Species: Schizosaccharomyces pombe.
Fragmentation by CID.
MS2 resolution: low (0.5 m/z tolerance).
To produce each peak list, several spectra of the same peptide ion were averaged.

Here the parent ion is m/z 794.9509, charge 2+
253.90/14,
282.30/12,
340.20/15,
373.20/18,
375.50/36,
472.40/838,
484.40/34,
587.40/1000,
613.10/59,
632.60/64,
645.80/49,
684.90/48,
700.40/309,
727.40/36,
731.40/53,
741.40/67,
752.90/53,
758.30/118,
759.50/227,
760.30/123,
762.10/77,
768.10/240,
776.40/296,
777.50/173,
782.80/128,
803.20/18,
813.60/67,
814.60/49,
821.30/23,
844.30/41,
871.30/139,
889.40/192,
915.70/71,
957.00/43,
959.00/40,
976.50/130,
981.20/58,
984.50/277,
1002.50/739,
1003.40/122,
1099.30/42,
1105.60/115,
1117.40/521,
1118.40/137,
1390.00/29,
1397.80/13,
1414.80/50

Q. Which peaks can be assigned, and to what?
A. 472.40 = y4; 587.40 = y5 +D; 700.40 = y6 +L; 813.60 = y7 +L; 976.50 = y8 +Y; 1105.60 = y9 +E; 484.40 = b5; 613.10 = b6 +E; 776.40 = b7 +Y; 889.40 = b8 +L; 1002.50 = b9 +L; 1117.40 = b10 +D; 1414.80 = b13 +PSL; 758.30 = b7-H2O; 871.30 = b8-H2O; 984.50 = b9-H2O; 777.50 = b7 M+1; 1003.40 = b9 M+1; 1118.40 = b10 M+1

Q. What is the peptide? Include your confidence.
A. LSALVEYLLDPSLR - 0.99

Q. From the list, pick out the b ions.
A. b5, b6, b7, b8, b9, b10 and b13.

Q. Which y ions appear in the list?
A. y4, y5, y6, y7, y8 and y9.

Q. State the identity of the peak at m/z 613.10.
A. The identity of the m/z 613.10 peak is b6: the first 6 residues (LSALVE), charge 1+.

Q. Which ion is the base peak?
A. Peak m/z 587.40 -> y5: the last 5 residues (DPSLR), charge 1+.